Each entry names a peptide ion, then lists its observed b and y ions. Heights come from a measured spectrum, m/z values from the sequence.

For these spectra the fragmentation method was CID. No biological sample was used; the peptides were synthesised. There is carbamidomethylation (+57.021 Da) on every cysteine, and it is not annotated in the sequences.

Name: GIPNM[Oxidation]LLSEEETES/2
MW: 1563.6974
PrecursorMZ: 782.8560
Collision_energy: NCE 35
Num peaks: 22
235.092 5 y2
268.166 1 b3
336.140 28 y3
382.208 5 b4
465.183 31 y4
529.244 64 b5
594.225 75 y5
642.328 136 b6
723.268 115 y6
755.412 999 b7
810.300 668 y7
842.444 105 b8
923.384 95 y8
971.487 130 b9
1036.468 88 y9
1100.529 82 b10
1183.503 14 y10
1229.572 116 b11
1297.546 3 y11
1330.620 60 b12
1394.599 12 y12
1459.662 3 b13

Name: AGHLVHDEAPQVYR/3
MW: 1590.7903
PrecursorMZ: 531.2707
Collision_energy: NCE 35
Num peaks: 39
175.119 42 y1
190.108 1 b4++
219.129 5 y3++
266.125 78 b3
283.158 4 y4++
308.172 83 b6++
331.685 804 y5++
338.182 71 y2
365.685 273 b7++
367.203 64 y6++
379.209 66 b4
430.206 441 b8++
437.251 170 y3
465.725 833 b9++
478.277 78 b5
489.238 764 y8++
514.251 79 b10++
557.767 166 y9++
565.309 156 y4
578.281 95 b11++
607.302 183 y10++
615.336 111 b6
627.815 54 b12++
662.362 999 y5
663.844 540 y11++
709.347 27 b13++
730.363 32 b7
732.373 62 y12++
733.399 255 y6
760.884 17 y13++
859.406 67 b8
862.442 135 y7
930.443 363 b9
977.469 82 y8
1027.496 1 b10
1114.528 3 y9
1155.554 1 b11
1213.596 1 y10
1254.623 1 b12

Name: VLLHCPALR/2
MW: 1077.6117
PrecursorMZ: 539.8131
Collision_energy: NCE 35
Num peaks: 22
175.119 37 y1
213.160 144 b2
232.155 2 b4++
288.203 20 y2
308.665 17 y5++
312.170 2 b5++
326.244 32 b3
359.240 10 y3
377.195 818 y6++
396.215 3 b7++
433.737 999 y7++
456.293 481 y4
463.303 194 b4
490.279 294 y8++
616.324 915 y5
623.333 175 b5
720.386 6 b6
753.382 594 y6
791.423 23 b7
866.466 290 y7
904.507 62 b8
979.551 7 y8

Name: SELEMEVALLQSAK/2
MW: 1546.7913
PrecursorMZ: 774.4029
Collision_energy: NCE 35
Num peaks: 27
217.082 4 b2
218.150 11 y2
305.182 319 y3
330.166 60 b3
415.261 122 y8++
433.241 564 y4
459.209 131 b4
479.782 4 y9++
546.325 820 y5
590.249 130 b5
659.409 949 y6
666.366 169 y12++
719.292 275 b6
730.446 929 y7
730.887 929 y13++
818.360 456 b7
829.514 499 y8
889.397 636 b8
958.557 424 y9
1002.481 781 b9
1089.597 410 y10
1115.565 999 b10
1218.640 155 y11
1243.624 365 b11
1330.656 141 b12
1331.724 120 y12
1401.693 78 b13

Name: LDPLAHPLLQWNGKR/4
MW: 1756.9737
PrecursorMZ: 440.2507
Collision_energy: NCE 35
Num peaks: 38
152.111 1 y2++
175.119 8 y1
180.621 3 y3++
220.791 1 y5+++
229.118 999 b2
237.643 2 y4++
263.477 2 y6+++
301.172 10 y7+++
303.214 4 y2
324.179 17 b6++
326.171 23 b3
330.682 6 y5++
360.235 13 y3
371.217 167 y9+++
372.706 7 b7++
416.904 19 y10+++
429.248 18 b8++
451.254 28 y7++
474.278 9 y4
478.277 109 y12+++
485.790 2 b9++
507.796 6 y8++
528.628 6 b14+++
556.322 137 y9++
624.852 39 y10++
642.859 1 b11++
647.351 13 b6
660.358 139 y5
660.370 139 y11++
699.880 1 b12++
716.912 21 y12++
728.391 1 b13++
744.404 1 b7
765.439 3 y13++
788.416 2 y6
792.438 1 b14++
901.500 3 y7
1111.637 1 y9

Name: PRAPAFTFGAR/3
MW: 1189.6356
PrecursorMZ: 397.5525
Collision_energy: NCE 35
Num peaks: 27
175.119 41 y1
211.629 24 b4++
225.627 258 y4++
246.156 65 y2
247.148 68 b5++
254.161 20 b2
276.150 499 y5++
303.178 999 y3
320.682 455 b6++
325.198 375 b3
349.685 224 y6++
371.206 831 b7++
422.251 107 b4
433.730 13 y8++
444.740 499 b8++
450.246 962 y4
469.248 17 y9++
473.251 134 b9++
493.288 268 b5
508.769 60 b10++
547.299 88 y10++
551.294 380 y5
640.357 385 b6
698.362 30 y6
741.404 139 b7
769.399 4 y7
888.473 1 b8

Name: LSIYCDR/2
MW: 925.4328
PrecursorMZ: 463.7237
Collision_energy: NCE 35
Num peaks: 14
175.119 146 y1
201.123 350 b2
290.146 142 y2
307.124 8 y4++
314.207 58 b3
363.666 521 y5++
407.182 278 y6++
450.177 394 y3
477.271 40 b4
613.240 994 y4
637.301 78 b5
726.324 999 y5
752.328 91 b6
813.356 338 y6

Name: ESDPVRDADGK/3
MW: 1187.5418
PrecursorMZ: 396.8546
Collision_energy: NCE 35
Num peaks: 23
147.113 15 y1
160.084 1 y3++
195.603 14 y4++
204.134 94 y2
217.082 9 b2
253.116 26 y5++
319.161 183 y3
331.167 606 y6++
332.109 33 b3
342.669 8 b6++
380.701 252 y7++
390.198 223 y4
429.162 999 b4
429.227 999 y8++
435.701 3 b8++
486.741 151 y9++
493.215 55 b9++
505.225 219 y5
521.725 14 b10++
528.230 9 b5
530.257 61 y10++
799.358 1 b7
857.448 1 y8

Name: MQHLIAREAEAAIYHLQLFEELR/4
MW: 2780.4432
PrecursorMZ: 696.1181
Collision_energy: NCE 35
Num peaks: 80
199.086 4 b3++
209.126 5 y3++
255.628 7 b4++
260.106 30 b2
284.162 12 b7+++
288.203 70 y2
312.170 9 b5++
327.176 13 b8+++
347.182 17 y5++
395.552 19 y9+++
397.165 70 b3
417.246 36 y3
417.549 36 b11+++
425.739 17 b7++
441.228 19 b12+++
449.907 14 y10+++
478.922 14 b13+++
487.601 17 y11+++
490.261 31 b8++
510.249 53 b4
511.280 22 y12+++
524.295 33 y8++
525.779 35 b9++
533.277 24 b14+++
546.288 45 y4
577.974 11 y14+++
578.963 107 b15+++
590.301 102 b10++
592.825 37 y9++
616.658 66 b16+++
623.333 68 b5
625.819 130 b11++
644.667 40 y16+++
659.344 171 b17+++
661.338 111 b12++
674.356 122 y10++
717.880 32 b13++
720.380 104 y18+++
730.898 35 y11++
758.074 263 y19+++
766.417 67 y12++
789.076 31 b20+++
795.769 328 y20+++
799.411 63 b14++
801.936 49 y13++
806.441 118 y6
832.090 30 b21+++
841.455 999 y21+++
850.472 40 b7
866.457 85 y14++
867.941 42 b15++
869.784 18 b22+++
884.142 111 y22+++
901.975 57 y15++
924.483 25 b16++
934.499 139 y7
966.497 15 y16++
979.514 38 b8
988.512 71 b17++
1044.547 27 y17++
1045.054 27 b18++
1047.583 61 y8
1050.551 8 b9
1080.066 3 y18++
1118.588 40 b19++
1136.608 3 y19++
1179.594 14 b10
1183.110 15 b20++
1184.642 23 y9
1193.150 7 y20++
1247.631 7 b21++
1250.631 1 b11
1261.679 3 y21++
1321.668 3 b12
1325.709 1 y22++
1347.706 12 y10
1460.790 1 y11
1531.827 1 y12
1597.816 8 b14
1734.874 1 b15

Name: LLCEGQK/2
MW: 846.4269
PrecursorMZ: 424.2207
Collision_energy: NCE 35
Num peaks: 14
147.113 33 y1
227.175 238 b2
231.121 4 y4++
275.171 13 y2
311.137 68 y5++
332.193 53 y3
367.679 73 y6++
387.206 67 b3
461.235 50 y4
516.249 32 b4
573.270 13 b5
621.266 999 y5
701.329 51 b6
734.350 86 y6

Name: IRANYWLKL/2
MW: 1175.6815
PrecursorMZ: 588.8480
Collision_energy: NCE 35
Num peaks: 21
228.140 2 b4++
260.197 164 y2
270.192 14 b2
280.184 2 y4++
341.230 3 b3
373.281 42 y3
402.711 42 b6++
454.255 1 y7++
455.272 28 b4
459.253 28 b7++
523.301 54 b8++
532.306 280 y8++
559.360 24 y4
618.336 89 b5
722.424 8 y5
804.415 309 b6
836.466 3 y6
907.504 19 y7
917.499 999 b7
1045.594 32 b8
1063.605 2 y8

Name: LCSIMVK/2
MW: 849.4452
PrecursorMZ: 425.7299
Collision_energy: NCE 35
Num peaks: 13
147.113 39 y1
246.181 86 y2
274.122 291 b2
289.173 6 y5++
361.154 29 b3
369.188 55 y6++
377.222 49 y3
474.238 8 b4
490.306 49 y4
577.338 999 y5
605.279 13 b5
704.347 32 b6
737.368 267 y6

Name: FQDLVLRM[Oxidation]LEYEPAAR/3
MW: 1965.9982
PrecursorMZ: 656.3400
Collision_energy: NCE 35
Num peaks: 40
207.627 5 y4++
246.156 5 y2
272.148 1 y5++
276.134 93 b2
317.193 5 y3
353.680 15 y6++
391.161 58 b3
414.246 306 y4
418.201 2 y7++
436.753 7 b7++
474.743 3 y8++
504.245 30 b4
510.271 66 b8++
543.289 117 y5
548.261 32 y9++
566.813 114 b9++
603.314 47 b5
626.311 162 y10++
631.334 453 b10++
682.853 258 y11++
706.352 413 y6
712.866 117 b11++
716.398 29 b6
732.387 203 y12++
777.387 264 b12++
788.929 143 y13++
825.913 5 b13++
835.394 123 y7
846.443 999 y14++
861.432 9 b14++
872.499 21 b7
896.951 11 b15++
910.472 38 y15++
948.479 16 y8
1019.534 10 b8
1095.514 8 y9
1132.618 11 b9
1261.661 25 b10
1424.724 4 b11
1553.767 3 b12

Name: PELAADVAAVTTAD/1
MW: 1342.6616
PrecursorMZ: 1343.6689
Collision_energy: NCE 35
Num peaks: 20
407.177 2 y4
411.224 51 b4
482.261 83 b5
506.246 4 y5
577.283 13 y6
597.288 352 b6
648.320 29 y7
696.356 181 b7
747.388 31 y8
767.393 304 b8
838.430 694 b9
862.415 34 y9
933.452 49 y10
937.499 999 b10
1004.490 63 y11
1038.547 413 b11
1117.573 18 y12
1139.594 190 b12
1210.631 493 b13
1246.616 15 y13